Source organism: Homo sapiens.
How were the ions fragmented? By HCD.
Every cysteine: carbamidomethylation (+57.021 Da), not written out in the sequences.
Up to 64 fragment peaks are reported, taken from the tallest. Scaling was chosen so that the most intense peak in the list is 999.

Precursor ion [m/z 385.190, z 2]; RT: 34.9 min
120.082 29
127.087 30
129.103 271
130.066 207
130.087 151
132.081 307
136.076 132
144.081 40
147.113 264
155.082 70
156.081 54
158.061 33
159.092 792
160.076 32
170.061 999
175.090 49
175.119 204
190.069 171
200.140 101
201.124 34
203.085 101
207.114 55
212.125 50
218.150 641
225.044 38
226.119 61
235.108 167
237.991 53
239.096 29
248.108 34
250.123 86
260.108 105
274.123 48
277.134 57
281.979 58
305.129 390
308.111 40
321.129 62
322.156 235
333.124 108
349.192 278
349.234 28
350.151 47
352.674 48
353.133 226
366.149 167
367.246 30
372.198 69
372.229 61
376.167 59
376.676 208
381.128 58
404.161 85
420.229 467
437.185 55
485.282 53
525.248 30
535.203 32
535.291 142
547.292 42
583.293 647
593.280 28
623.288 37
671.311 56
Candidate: WYAMAK [0.99]
PTMs: none
Theoretical neutral mass: 768.3629 Da
Source protein: Retinol-binding protein 4 (RBP4, P02753)
Residues: 42-47
Protein's organism: Homo sapiens
Observed mass: 768.365 Da
Fragment matches:
ion	m/z
y1-H2O	129.10
y1-NH3	130.09
imm Y	136.08
y1	147.11
imm W	159.09
internal AM-CO	175.09
y2-H2O	200.14
y2-NH3	201.12
internal AM	203.09
internal YA-CO	207.11
y2	218.15
internal YA	235.11
internal AMA	274.12
a2	322.16
y3	349.19
b2	350.15
internal YAM	366.15
parent-NH3^2+	376.68
y4	420.23
internal YAMA	437.19
y5	583.29